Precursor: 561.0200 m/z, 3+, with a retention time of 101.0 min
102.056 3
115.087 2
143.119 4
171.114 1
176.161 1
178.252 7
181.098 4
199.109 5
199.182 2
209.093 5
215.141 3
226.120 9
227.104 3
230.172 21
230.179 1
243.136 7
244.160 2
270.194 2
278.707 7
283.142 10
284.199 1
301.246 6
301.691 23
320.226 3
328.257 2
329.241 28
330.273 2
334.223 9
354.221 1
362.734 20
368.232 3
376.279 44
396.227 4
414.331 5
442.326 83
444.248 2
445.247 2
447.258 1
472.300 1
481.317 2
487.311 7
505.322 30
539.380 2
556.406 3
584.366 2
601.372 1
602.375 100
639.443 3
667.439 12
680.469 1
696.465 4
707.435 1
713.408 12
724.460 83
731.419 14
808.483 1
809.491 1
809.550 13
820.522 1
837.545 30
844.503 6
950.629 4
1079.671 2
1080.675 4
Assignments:
ion	m/z
y1+	376.279
y2+	505.322
y3+	602.375
y3++	301.691
y4+	731.419
y5+	844.503
b1+	329.241
b2+	442.326
b3+	539.380
b4+	667.439
b5+	724.460
b6+	837.545
b7+	950.629
b8+	1079.671
y2-H2O+	487.311
y2-H2O++	244.160
y3-H2O+	584.366
y4-H2O+	713.408
b5-NH3+	707.435
b6-NH3+	820.522
a1+	301.246
a2+	414.331
a4+	639.443
a5+	696.465
a6+	809.550
int GL-CO	143.119
int GL	171.114
int EP-CO	199.109
int EP-H2O	209.093
int LE-CO	215.141
int PQ	226.120
int EP	227.104
int LE	243.136
int PQG	283.142
int GLL	284.199
int IPQG	396.227
imm. E	102.056
tag ion	230.172
Suggested sequence: (tmt)-VIPQGLLEPEK(tmt)
Estimated confidence: confident
Monoisotopic mass: 1680.0228 Da | Error: +9.2 ppm | Explained intensity: 88% | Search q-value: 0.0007 | Source protein: Carboxyl-terminal protease (Dhaf_4427, B8FVN0) | Location: 512-522 | Organism: Desulfitobacterium hafniense | Order not fixed by the main ion series: none

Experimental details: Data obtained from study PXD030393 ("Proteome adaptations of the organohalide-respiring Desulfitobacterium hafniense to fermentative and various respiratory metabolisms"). The biological material was derived from Desulfitobacterium hafniense DCB-2. The sample: strain: DCB-2; material: cells; extract: OFF-Gel peptide fraction; fraction: 03. The peptides result from digestion with trypsin. Tandem mass spectra were obtained on Orbitrap Fusion Lumos by means of HCD fragmentation.